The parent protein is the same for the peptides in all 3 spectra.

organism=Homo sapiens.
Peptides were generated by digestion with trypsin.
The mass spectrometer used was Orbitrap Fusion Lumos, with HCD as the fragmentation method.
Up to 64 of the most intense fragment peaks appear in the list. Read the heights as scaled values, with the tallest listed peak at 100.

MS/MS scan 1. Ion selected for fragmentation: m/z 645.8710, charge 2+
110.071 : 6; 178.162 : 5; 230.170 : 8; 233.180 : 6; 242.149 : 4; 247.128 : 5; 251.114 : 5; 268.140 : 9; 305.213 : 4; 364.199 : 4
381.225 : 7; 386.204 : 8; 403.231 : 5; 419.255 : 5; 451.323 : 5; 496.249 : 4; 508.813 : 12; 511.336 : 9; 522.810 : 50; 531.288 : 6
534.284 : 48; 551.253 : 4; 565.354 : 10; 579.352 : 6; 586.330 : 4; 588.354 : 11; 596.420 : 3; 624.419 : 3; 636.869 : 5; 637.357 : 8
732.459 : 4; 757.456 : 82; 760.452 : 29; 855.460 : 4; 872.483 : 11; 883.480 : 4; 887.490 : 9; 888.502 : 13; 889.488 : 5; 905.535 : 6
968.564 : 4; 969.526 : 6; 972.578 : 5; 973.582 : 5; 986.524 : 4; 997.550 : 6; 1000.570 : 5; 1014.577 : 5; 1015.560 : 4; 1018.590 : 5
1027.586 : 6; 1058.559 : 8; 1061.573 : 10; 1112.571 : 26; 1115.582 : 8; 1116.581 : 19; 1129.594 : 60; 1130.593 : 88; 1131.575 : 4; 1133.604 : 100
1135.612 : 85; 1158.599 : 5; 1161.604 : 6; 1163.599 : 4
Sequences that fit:
* [+304.2071]-NDLLQRLD	confident
Fragment annotation:
110.071 : 6 ?; 178.162 : 5 ?; 230.170 : 8 ?; 233.180 : 6 ?; 242.149 : 4 ?; 247.128 : 5 y(2); 251.114 : 5 ?; 268.140 : 9 ?; 305.213 : 4 intact tag; 364.199 : 4 ?
381.225 : 7 ?; 386.204 : 8 y(3)-NH3; 403.231 : 5 y(3); 419.255 : 5 b(1); 451.323 : 5 ?; 496.249 : 4 ?; 508.813 : 12 ?; 511.336 : 9 int(LLQR); 522.810 : 50 b(6)²⁺; 531.288 : 6 y(4)
534.284 : 48 b(2); 551.253 : 4 ?; 565.354 : 10 ?; 579.352 : 6 b(7)²⁺; 586.330 : 4 ?; 588.354 : 11 ?; 596.420 : 3 ?; 624.419 : 3 ?; 636.869 : 5 parent-H2O²⁺; 637.357 : 8 parent-NH3²⁺
732.459 : 4 a(4); 757.456 : 82 y(6); 760.452 : 29 b(4); 855.460 : 4 y(7)-NH3; 872.483 : 11 y(7); 883.480 : 4 ?; 887.490 : 9 ?; 888.502 : 13 b(5); 889.488 : 5 ?; 905.535 : 6 ?
968.564 : 4 ?; 969.526 : 6 ?; 972.578 : 5 ?; 973.582 : 5 ?; 986.524 : 4 ?; 997.550 : 6 ?; 1000.570 : 5 ?; 1014.577 : 5 ?; 1015.560 : 4 ?; 1018.590 : 5 ?
1027.586 : 6 b(6)-NH3; 1058.559 : 8 ?; 1061.573 : 10 ?; 1112.571 : 26 ?; 1115.582 : 8 ?; 1116.581 : 19 ?; 1129.594 : 60 ?; 1130.593 : 88 ?; 1131.575 : 4 ?; 1133.604 : 100 ?
1135.612 : 85 ?; 1158.599 : 5 ?; 1161.604 : 6 ?; 1163.599 : 4 ?

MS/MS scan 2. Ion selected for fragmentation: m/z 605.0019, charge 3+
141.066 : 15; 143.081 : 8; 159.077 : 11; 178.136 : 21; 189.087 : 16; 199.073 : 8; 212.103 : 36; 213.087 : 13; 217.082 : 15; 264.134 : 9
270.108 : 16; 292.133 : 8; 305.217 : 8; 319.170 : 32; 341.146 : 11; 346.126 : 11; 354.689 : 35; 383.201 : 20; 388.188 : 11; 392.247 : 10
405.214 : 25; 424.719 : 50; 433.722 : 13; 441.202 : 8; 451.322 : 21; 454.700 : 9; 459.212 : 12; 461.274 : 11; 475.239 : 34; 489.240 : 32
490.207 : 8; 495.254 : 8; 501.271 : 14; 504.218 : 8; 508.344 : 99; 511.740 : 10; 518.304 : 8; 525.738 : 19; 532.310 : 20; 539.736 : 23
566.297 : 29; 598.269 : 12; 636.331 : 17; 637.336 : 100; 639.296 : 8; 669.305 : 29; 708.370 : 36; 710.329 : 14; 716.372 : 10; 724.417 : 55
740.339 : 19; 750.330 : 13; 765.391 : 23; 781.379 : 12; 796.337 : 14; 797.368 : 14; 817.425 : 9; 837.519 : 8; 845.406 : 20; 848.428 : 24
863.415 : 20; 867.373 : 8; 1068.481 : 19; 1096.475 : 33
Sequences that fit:
* QYIISEELISEGK[+304.2071]	confident
Fragment annotation:
141.066 : 15 ?; 143.081 : 8 ?; 159.077 : 11 ?; 178.136 : 21 ?; 189.087 : 16 ?; 199.073 : 8 ?; 212.103 : 36 ?; 213.087 : 13 ?; 217.082 : 15 ?; 264.134 : 9 a(2)
270.108 : 16 ?; 292.133 : 8 b(2); 305.217 : 8 intact tag; 319.170 : 32 ?; 341.146 : 11 ?; 346.126 : 11 int(SEE); 354.689 : 35 ?; 383.201 : 20 ?; 388.188 : 11 b(3)-NH3; 392.247 : 10 ?
405.214 : 25 b(3); 424.719 : 50 ?; 433.722 : 13 ?; 441.202 : 8 ?; 451.322 : 21 y(1); 454.700 : 9 ?; 459.212 : 12 int(ISEE); 461.274 : 11 ?; 475.239 : 34 ?; 489.240 : 32 ?
490.207 : 8 ?; 495.254 : 8 ?; 501.271 : 14 b(4)-NH3; 504.218 : 8 ?; 508.344 : 99 y(2); 511.740 : 10 ?; 518.304 : 8 b(4); 525.738 : 19 ?; 532.310 : 20 ?; 539.736 : 23 ?
566.297 : 29 ?; 598.269 : 12 ?; 636.331 : 17 ?; 637.336 : 100 ?; 639.296 : 8 ?; 669.305 : 29 ?; 708.370 : 36 ?; 710.329 : 14 ?; 716.372 : 10 b(6)-H2O; 724.417 : 55 y(4)
740.339 : 19 ?; 750.330 : 13 ?; 765.391 : 23 ?; 781.379 : 12 ?; 796.337 : 14 ?; 797.368 : 14 ?; 817.425 : 9 ?; 837.519 : 8 ?; 845.406 : 20 b(7)-H2O; 848.428 : 24 ?
863.415 : 20 b(7); 867.373 : 8 ?; 1068.481 : 19 ?; 1096.475 : 33 ?

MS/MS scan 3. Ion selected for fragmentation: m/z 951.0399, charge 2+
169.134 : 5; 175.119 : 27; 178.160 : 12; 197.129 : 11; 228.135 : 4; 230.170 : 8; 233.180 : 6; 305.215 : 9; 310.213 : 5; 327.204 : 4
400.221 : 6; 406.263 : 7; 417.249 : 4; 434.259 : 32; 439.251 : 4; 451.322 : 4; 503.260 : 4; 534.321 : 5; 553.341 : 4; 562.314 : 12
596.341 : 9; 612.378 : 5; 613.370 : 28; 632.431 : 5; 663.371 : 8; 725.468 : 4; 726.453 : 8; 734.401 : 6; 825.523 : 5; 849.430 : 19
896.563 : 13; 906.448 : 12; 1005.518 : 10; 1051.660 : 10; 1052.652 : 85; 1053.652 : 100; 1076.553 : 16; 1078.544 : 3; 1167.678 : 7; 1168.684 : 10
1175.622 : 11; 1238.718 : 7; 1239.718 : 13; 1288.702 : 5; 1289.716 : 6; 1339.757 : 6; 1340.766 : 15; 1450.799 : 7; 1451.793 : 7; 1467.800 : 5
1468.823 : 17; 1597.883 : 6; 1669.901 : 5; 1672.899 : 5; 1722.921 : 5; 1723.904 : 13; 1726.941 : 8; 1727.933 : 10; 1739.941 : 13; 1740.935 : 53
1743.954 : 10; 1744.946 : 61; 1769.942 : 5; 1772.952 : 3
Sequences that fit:
* [+304.2071]-EQTADGVAVIPVLQ[+0.9840]R	confident
Fragment annotation:
169.134 : 5 int(PV-CO); 175.119 : 27 y(1); 178.160 : 12 ?; 197.129 : 11 int(PV); 228.135 : 4 int(GVA); 230.170 : 8 ?; 233.180 : 6 ?; 305.215 : 9 intact tag; 310.213 : 5 int(VIP); 327.204 : 4 int(GVAV)
400.221 : 6 y(3)-NH3; 406.263 : 7 a(1); 417.249 : 4 y(3); 434.259 : 32 b(1); 439.251 : 4 ?; 451.322 : 4 ?; 503.260 : 4 ?; 534.321 : 5 a(2); 553.341 : 4 ?; 562.314 : 12 b(2)
596.341 : 9 y(5)-NH3; 612.378 : 5 ?; 613.370 : 28 y(5); 632.431 : 5 ?; 663.371 : 8 b(3); 725.468 : 4 ?; 726.453 : 8 y(6); 734.401 : 6 b(4); 825.523 : 5 y(7); 849.430 : 19 b(5)
896.563 : 13 y(8); 906.448 : 12 b(6); 1005.518 : 10 b(7); 1051.660 : 10 ?; 1052.652 : 85 y(10); 1053.652 : 100 y(10) M+1; 1076.553 : 16 b(8); 1078.544 : 3 ?; 1167.678 : 7 y(11); 1168.684 : 10 y(11) M+1
1175.622 : 11 b(9); 1238.718 : 7 y(12); 1239.718 : 13 ?; 1288.702 : 5 b(10); 1289.716 : 6 b(10) M+1; 1339.757 : 6 y(13); 1340.766 : 15 ?; 1450.799 : 7 y(14)-NH3; 1451.793 : 7 y(14)-NH3 M+1; 1467.800 : 5 y(14)
1468.823 : 17 ?; 1597.883 : 6 b(13); 1669.901 : 5 ?; 1672.899 : 5 ?; 1722.921 : 5 ?; 1723.904 : 13 ?; 1726.941 : 8 b(14); 1727.933 : 10 b(14) M+1; 1739.941 : 13 ?; 1740.935 : 53 ?
1743.954 : 10 ?; 1744.946 : 61 ?; 1769.942 : 5 ?; 1772.952 : 3 ?

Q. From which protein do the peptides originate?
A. ADP-sugar pyrophosphatase (NUDT5, Q9UKK9).

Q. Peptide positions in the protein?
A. QYIISEELISEGK (15-27), EQTADGVAVIPVLQR (56-70), NDLLQRLD (176-183).

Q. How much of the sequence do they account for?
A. The covered part amounts to 36 of 219 residues (16%).